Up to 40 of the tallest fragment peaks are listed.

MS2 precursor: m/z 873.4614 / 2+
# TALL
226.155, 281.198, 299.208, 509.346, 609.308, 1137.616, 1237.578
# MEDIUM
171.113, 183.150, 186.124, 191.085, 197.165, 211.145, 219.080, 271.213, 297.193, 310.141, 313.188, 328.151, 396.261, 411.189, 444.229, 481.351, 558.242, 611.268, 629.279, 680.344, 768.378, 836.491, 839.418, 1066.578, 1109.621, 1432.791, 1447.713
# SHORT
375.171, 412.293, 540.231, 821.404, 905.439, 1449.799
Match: KGIPLPTETEAPKSMF
Est. probability: 0.99
Chemical formula: C79H128N18O24S | Share of listed intensity explained: 86% | Backbone bonds with an ion: 8 of 15 | Protein's organism: Caenorhabditis elegans
What each peak is: 226.155 = int. PK | 609.308 = y5 | 299.208 = b3 | 1137.616 = b11 | 509.346 = b5 | 1237.578 = y11 | 281.198 = b3-H2O | 629.279 = int. PTETEA | 271.213 = a3 | 396.261 = b4 | 183.150 = int. IP-CO | 1447.713 = y13 | 1066.578 = b10 | 680.344 = y6 | 481.351 = a5 | 558.242 = int. PTETE | 328.151 = int. PTE | 211.145 = int. IP | 1109.621 = a11 | 186.124 = b2 | 191.085 = int. SM-CO | 171.113 = int. GI | 310.141 = int. PTE-H2O | 313.188 = int. PKS | 836.491 = b8 | 444.229 = int. PKSM | 297.193 = int. APK | 219.080 = int. SM | 1449.799 = b14

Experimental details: The sample was taken from Caenorhabditis elegans. Experimental condition: strain: syp-4::ha(ie29); gfp::cosa-1(meIs8); genotype: HA-tagged SYP-4, GFP-tagged COSA-1; material: meiotic nuclei from germline; time: young adult (48 hours after L1); medium: peptone-enriched nematode growth medium with E. coli OP50; treatment: bait: anti-HA antibody (SYP-4::HA); extract: anti-HA immunoprecipitation, in-gel digestion. Digestion of the proteins employed chymotrypsin.